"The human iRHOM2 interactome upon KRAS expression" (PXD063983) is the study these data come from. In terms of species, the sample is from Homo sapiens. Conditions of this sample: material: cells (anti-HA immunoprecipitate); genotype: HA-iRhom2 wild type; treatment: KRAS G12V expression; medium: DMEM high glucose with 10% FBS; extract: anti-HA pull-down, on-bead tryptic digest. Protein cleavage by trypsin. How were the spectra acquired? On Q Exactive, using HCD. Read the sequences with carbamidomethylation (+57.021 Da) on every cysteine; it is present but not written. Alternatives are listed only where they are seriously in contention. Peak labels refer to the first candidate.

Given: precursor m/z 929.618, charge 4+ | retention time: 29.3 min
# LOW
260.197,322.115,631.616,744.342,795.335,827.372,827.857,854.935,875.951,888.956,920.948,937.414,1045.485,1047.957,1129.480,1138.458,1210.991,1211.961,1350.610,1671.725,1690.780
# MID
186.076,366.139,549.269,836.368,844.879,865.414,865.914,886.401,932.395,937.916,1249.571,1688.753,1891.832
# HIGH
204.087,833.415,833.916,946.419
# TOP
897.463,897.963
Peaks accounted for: 260.197 [y2]; 549.269 [y4]; 795.335 [y6]; 932.395 [y7]; 1045.485 [y8]; 1249.571 [y10]; 1350.610 [y11]; 744.342 [y12++]; 322.115 [b3-NH3]; 186.076 [HexNAc-H2O oxonium]; 204.087 [HexNAc oxonium]; 366.139 [HexHexNAc oxonium]; 844.879 [Y0++]; 946.419 [Y1++]; 1047.957 [Y2++]; 1688.753 [Y0]; 1891.832 [Y1]
Rank 1: SN[Glycan:HexNAc2Hex10]HTGFLHMDCEIK - 0.90
Mods: an N-glycan of composition HexNAc2Hex10 on N2; Theoretical neutral mass: 3714.4316 Da; Share of listed intensity explained: 34%; Bonds covered: 8 of 13; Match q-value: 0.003; Taxon: Homo sapiens